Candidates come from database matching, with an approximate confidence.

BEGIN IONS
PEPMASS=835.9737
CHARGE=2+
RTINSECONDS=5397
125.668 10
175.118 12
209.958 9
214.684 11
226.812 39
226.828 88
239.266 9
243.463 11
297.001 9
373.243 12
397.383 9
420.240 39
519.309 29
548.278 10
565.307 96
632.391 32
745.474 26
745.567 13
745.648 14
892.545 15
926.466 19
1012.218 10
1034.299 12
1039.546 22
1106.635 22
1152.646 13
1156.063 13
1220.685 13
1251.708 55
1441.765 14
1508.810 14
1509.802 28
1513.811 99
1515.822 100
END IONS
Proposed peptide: (+304.21)-DVLLFVDNIYR, probability 99%
Elemental formula: C72[13C]7H124N16[15N]2O21
Theoretical neutral mass: 1669.9364 Da
Share of listed intensity explained: 44%
Backbone bonds with an ion: 8 of 10
Residues whose order the peaks leave open: V6-D7, I9-Y10
Fragment ions: 175.12 y1 | 420.24 b1 | 519.31 b2 | 548.28 y4-NH3 | 565.31 y4 | 632.39 b3 | 745.47 b4 | 892.55 b5 | 926.47 y7 | 1039.55 y8 | 1106.64 b7 | 1152.65 y9 | 1220.69 b8 | 1251.71 y10

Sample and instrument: Enzyme: trypsin. Tandem mass spectra were obtained on Orbitrap Fusion Lumos.